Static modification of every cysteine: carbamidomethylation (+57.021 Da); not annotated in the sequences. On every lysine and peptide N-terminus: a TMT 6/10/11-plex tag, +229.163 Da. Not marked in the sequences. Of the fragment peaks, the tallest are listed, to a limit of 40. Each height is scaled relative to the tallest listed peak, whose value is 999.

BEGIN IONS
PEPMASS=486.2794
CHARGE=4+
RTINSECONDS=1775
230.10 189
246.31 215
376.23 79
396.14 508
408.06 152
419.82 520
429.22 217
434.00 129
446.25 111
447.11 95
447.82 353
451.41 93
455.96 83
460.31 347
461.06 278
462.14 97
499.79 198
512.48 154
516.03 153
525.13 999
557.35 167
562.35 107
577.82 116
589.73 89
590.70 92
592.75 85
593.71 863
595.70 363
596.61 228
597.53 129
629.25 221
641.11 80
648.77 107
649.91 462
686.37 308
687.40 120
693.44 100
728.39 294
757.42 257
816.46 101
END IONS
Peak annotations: {"376.23": "y1", "396.14": "y6+++", "419.82": "y7+++", "429.22": "b3", "447.82": "b7++", "460.31": "y4++", "512.48": "b8++", "525.13": "y5++", "557.35": "b4", "562.35": "y3", "593.71": "y6++", "629.25": "y7++", "686.37": "b5", "687.40": "b5 M+1", "693.44": "y8++", "757.42": "b6 or y9++"}
Top candidate: GAAQEAHEKDAK (confidence 99%)
Precursor error: -0.2 ppm
Backbone bonds with an ion: 8 of 11
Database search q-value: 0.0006
Protein: Nicotinate-nucleotide pyrophosphorylase [carboxylating] (PECAL_6P06290, A0A8J2SX04)
Residues: 13-24
Organism: Pelagomonas calceolata
Residues whose order the peaks leave open: G1-A3, D10-A11

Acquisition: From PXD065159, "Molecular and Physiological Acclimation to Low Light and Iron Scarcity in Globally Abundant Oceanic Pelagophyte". The sample is from Pelagomonas calceolata. Recorded for this sample: strain: CCMP1756; material: cells; medium: Aquil synthetic seawater; mixed conditions: iron replete, deplete and resupply at high and low light, day and night, plus pooled reference; fraction: 4. Proteins were subjected to digestion with trypsin. Acquired on LTQ Orbitrap Velos with CID. Fragments were measured at unit resolution, so match them within 0.5 m/z.